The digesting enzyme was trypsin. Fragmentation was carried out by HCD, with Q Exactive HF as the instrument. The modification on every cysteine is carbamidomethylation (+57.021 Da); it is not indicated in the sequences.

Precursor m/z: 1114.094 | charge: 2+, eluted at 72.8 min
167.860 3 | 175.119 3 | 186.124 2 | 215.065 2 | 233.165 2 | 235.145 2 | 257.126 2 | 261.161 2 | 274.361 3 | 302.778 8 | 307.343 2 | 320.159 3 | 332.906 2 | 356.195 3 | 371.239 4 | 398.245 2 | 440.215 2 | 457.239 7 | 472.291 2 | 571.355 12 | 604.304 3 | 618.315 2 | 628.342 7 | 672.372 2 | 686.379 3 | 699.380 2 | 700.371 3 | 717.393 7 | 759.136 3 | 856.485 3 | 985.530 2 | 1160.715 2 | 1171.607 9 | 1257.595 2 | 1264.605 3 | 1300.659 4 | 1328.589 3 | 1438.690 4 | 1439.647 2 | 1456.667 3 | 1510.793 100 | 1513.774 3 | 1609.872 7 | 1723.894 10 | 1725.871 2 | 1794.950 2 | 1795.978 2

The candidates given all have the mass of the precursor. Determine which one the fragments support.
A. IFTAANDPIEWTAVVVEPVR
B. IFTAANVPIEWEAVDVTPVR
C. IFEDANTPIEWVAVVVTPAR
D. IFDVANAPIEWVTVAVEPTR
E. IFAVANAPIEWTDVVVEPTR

Pick B, IFTAANVPIEWEAVDVTPVR. A count of matched b and y ions gives 8 for A, 16 for B, 2 for C, 4 for D and 3 for E.

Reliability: confident
Peaks accounted for:
1510.793 y13
571.355 y5
1723.894 y15
1171.607 y10
717.393 b7
1609.872 y14
1300.659 y11
371.239 y3
856.485 y8
686.379 y6
320.159 FTA internal
356.195 AANV internal
175.119 y1
700.371 b7-NH3
699.380 b7-H2O
233.165 a2
1794.950 y16
985.530 y9
472.291 y4
257.126 AAN internal
618.315 b6
261.161 b2